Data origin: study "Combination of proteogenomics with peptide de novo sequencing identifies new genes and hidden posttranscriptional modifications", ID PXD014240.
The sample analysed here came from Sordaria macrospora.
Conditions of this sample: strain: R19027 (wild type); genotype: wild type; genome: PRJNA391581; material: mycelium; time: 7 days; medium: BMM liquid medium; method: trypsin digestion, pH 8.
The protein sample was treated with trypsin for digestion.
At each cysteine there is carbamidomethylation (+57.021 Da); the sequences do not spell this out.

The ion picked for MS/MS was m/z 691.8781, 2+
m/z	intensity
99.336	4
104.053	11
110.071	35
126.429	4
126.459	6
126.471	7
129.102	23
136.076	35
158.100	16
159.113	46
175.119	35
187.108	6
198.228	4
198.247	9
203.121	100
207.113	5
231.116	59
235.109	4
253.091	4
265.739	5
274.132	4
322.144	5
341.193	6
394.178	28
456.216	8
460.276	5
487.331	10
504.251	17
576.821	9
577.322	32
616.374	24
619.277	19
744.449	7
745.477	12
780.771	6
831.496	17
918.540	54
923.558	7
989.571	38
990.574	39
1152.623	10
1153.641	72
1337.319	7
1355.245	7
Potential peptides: {"MVYASSKEALKR": 0.99}
Elemental formula: C60H103N17O18S; Calculated mass: 1381.7388 Da; Mass error: +2.1 ppm; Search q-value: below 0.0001; From protein: Cofilin (SMACR_12757, A0A8S9A0L3); Taxon: Sordaria macrospora
Peak identities:
99.336	4	unassigned
104.053	11	imm(M)
110.071	35	unassigned
126.429	4	unassigned
126.459	6	unassigned
126.471	7	unassigned
129.102	23	unassigned
136.076	35	imm(Y)
158.100	16	unassigned
159.113	46	unassigned
175.119	35	y1
187.108	6	unassigned
198.228	4	unassigned
198.247	9	unassigned
203.121	100	a2
207.113	5	internal-YA-CO
231.116	59	b2
235.109	4	internal-YA
253.091	4	unassigned
265.739	5	unassigned
274.132	4	unassigned
322.144	5	unassigned
341.193	6	unassigned
394.178	28	b3
456.216	8	unassigned
460.276	5	unassigned
487.331	10	y4
504.251	17	unassigned
576.821	9	y10 2+
577.322	32	unassigned
616.374	24	y5
619.277	19	unassigned
744.449	7	unassigned
745.477	12	unassigned
780.771	6	unassigned
831.496	17	y7
918.540	54	y8
923.558	7	unassigned
989.571	38	y9
990.574	39	y9 iso1
1152.623	10	y10
1153.641	72	unassigned
1337.319	7	unassigned
1355.245	7	unassigned